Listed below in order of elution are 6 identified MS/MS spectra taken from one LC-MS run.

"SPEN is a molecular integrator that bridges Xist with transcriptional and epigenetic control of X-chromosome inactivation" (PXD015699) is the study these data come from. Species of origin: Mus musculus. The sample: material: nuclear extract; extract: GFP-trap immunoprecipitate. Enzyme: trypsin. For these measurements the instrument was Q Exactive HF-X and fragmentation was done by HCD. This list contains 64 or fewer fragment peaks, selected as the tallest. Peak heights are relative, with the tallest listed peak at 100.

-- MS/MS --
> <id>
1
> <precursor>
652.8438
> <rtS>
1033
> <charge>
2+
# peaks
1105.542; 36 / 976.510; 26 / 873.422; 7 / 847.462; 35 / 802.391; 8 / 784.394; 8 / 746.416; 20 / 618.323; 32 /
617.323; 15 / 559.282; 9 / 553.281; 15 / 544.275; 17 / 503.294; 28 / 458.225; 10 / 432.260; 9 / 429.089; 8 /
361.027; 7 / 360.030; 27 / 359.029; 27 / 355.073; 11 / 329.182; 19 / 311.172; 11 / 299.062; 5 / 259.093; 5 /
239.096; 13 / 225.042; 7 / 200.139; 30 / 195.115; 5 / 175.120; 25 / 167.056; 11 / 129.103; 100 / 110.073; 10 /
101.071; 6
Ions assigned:
175.120	y1+ +R
432.260	y4+ +GSL
503.294	y5+ +A
618.323	y6+ +D
746.416	y7+ +K
847.462	y8+ +T
976.510	y9+ +E
1105.542	y10+ +E
553.281	y10++
617.323	y11++ +K
200.139	b2+ +AK
329.182	b3+ +E
458.225	b4+ +E
559.282	b5+ +T
802.391	b7+ +KD
873.422	b8+ +A
544.275	y10-H2O++
311.172	b3-H2O+
784.394	b7-H2O+
259.093	int(EE)
Interpretation: AKEETKDAGSLR 0.99

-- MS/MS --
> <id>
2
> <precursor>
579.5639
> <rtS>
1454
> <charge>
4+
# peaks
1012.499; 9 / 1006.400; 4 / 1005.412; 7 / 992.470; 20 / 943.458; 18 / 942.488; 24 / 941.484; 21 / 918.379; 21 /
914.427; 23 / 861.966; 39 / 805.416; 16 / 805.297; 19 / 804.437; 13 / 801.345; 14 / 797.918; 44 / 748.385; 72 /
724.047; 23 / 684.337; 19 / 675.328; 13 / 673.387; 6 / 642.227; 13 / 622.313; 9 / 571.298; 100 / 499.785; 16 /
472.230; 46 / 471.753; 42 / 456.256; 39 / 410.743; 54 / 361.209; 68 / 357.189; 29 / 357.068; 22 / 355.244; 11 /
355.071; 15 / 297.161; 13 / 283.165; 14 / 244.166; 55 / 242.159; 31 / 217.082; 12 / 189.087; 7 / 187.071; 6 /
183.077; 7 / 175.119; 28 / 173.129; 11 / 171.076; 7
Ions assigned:
748.385	y12++
797.918	y13++ +V
861.966	y14++ +K
357.189	b3+ +RAE
456.256	b4+ +V
297.161	b5++ +H
361.209	b6++ +K
410.743	b7++ +V
Interpretation: RAEVHKVPRPENEQLRNDK 0.90

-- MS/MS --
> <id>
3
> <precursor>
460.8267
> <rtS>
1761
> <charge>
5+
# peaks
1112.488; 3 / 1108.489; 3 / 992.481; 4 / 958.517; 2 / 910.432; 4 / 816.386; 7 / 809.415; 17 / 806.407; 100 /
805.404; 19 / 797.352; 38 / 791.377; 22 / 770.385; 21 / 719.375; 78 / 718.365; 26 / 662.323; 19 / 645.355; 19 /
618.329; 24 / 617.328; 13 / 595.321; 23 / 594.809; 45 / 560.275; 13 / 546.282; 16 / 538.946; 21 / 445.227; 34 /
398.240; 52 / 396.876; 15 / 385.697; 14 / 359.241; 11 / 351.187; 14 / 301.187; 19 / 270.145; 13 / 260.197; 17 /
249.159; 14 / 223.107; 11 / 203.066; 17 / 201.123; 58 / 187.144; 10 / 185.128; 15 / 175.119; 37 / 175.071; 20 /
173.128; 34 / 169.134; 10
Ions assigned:
301.187	y3+ +PGK
398.240	y4+ +P
992.481	y9+
546.282	y10++ +V
594.809	y11++ +P
396.876	y11+++
662.323	y19+++
203.066	b2+ +SD
1112.488	b11+
175.071	a2+
Interpretation: SDIGPARDANDPVDDRHAPPGK 0.90

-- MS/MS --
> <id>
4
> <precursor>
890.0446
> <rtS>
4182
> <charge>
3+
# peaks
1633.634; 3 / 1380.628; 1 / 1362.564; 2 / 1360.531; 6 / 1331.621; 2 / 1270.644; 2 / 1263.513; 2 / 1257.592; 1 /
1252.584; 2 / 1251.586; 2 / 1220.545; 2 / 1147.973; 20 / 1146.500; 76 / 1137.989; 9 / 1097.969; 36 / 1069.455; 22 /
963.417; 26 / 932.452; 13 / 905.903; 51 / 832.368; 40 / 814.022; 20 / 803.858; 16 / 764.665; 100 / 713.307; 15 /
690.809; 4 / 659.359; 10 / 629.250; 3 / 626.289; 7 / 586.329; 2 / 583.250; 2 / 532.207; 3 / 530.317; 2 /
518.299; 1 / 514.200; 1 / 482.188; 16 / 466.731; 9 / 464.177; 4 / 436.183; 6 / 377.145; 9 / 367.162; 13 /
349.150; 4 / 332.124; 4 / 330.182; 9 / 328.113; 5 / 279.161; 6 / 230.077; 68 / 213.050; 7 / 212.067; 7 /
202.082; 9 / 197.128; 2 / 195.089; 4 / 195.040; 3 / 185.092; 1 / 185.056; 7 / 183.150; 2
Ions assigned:
530.317	y5+
659.359	y6+ +E
330.182	y6++
932.452	y9+ +ASD
466.731	y9++
626.289	y12++ +GFD
690.809	y13++ +E
803.858	y15++ +PE
832.368	y16++ +G
905.903	y17++ +F
963.417	y18++ +D
1069.455	y20++ +PD
1097.969	y21++ +G
1146.500	y22++ +P
764.665	y22+++
230.077	b2+ +DN
377.145	b3+ +F
1137.989	y22-NH3++
212.067	b2-H2O+
213.050	b2-NH3+
202.082	a2+
349.150	a3+
328.113	int(PDD)
367.162	int(PGPD)
482.188	int(PGPDD)
532.207	int(PDDFG)
Interpretation: DNFPGPDDFGPEEGFDASDEAARGR 0.99

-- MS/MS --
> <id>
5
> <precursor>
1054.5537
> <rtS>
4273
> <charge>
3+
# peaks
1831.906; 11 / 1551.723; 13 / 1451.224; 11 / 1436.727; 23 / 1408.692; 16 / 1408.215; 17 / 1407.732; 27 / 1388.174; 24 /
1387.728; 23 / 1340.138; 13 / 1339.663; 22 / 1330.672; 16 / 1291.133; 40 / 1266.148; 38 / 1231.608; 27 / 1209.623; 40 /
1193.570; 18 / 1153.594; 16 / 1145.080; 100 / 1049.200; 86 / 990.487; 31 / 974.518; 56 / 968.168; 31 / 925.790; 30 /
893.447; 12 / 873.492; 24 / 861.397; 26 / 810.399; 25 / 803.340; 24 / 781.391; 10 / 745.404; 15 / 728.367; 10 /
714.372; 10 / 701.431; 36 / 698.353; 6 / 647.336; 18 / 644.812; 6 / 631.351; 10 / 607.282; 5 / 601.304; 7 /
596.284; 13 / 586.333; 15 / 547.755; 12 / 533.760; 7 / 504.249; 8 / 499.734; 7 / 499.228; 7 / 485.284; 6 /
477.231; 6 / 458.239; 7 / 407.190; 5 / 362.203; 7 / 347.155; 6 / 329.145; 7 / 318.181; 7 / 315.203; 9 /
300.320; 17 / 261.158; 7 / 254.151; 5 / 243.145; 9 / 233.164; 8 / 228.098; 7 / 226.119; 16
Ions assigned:
701.431	y7+
974.518	y19++
1145.080	y22++ +PED
1266.148	y24++ +NK
1451.224	y28++
261.158	b2+ +IF
318.181	b3+ +G
631.351	b6+ +ANK
745.404	b7+ +N
873.492	b8+ +K
810.399	b15++
243.145	b2-H2O+
728.367	b7-NH3+
233.164	a2+
485.284	int(NKNK)
Interpretation: IFGANKNKPEDYQGGRTGEAIVDAALSALR 0.90

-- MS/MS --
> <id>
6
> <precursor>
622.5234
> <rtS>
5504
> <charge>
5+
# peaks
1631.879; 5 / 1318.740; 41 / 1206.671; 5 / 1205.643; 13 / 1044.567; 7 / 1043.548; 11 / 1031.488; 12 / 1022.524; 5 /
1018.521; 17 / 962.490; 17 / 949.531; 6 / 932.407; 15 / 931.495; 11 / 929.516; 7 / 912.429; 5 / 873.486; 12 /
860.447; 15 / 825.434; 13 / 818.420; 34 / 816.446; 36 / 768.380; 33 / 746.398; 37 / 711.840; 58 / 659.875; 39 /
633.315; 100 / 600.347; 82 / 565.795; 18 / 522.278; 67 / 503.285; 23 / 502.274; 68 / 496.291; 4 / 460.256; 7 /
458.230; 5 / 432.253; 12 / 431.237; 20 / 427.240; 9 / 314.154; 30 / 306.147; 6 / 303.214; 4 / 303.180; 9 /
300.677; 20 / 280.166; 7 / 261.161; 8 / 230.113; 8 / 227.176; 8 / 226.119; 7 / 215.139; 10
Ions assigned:
432.253	y4+
503.285	y5+ +A
600.347	y6+ +P
300.677	y6++
818.420	y8+ +SM
931.495	y9+ +L
1018.521	y10+ +S
711.840	b15++
768.380	b16++ +L
860.447	b18++ +LA
230.113	int(SAA)
Interpretation: DSQGHGRDLSAAGIGLLAAATQSLSMPASLGR 0.90